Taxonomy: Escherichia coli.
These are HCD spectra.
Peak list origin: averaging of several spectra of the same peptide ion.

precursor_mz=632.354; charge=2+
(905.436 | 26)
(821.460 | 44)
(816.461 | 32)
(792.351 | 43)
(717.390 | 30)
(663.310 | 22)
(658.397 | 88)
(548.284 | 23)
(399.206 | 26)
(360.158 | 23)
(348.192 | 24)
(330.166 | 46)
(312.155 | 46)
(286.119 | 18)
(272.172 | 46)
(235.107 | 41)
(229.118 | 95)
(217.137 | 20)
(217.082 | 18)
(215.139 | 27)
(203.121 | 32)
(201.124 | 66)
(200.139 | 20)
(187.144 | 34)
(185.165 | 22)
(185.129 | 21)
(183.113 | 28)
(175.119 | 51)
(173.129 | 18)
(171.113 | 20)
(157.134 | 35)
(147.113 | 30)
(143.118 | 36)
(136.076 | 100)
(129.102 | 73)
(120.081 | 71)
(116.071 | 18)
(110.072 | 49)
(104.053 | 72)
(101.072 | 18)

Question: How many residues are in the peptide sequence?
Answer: Number of residues: 11.

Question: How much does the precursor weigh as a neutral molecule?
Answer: Result 1262.693 Da; calc: (m/z − 1.00728) × 2.

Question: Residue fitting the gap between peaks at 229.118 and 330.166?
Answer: The residue matching the gap of 101.048 is threonine (T), residue mass 101.048.

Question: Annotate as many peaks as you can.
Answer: 147.113 is y1 +K, 658.397 is y6, 821.460 is y7 +Y, 229.118 is b2 +LD, 330.166 is b3 +T, 129.102 is y1-H2O, 312.155 is b3-H2O, 201.124 is a2, 286.119 is internal PGM, 399.206 is internal PGMI, 104.053 is imm M, 136.076 is imm Y

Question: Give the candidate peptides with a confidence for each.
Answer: LDTLYPGMILK
Probability correct: 0.99
Lower-ranked matches: nothing close

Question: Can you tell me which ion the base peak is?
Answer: The ion imm Y gives the peak at m/z 136.076; it corresponds to the immonium ion of tyrosine.

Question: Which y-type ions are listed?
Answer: y1, y6 and y7.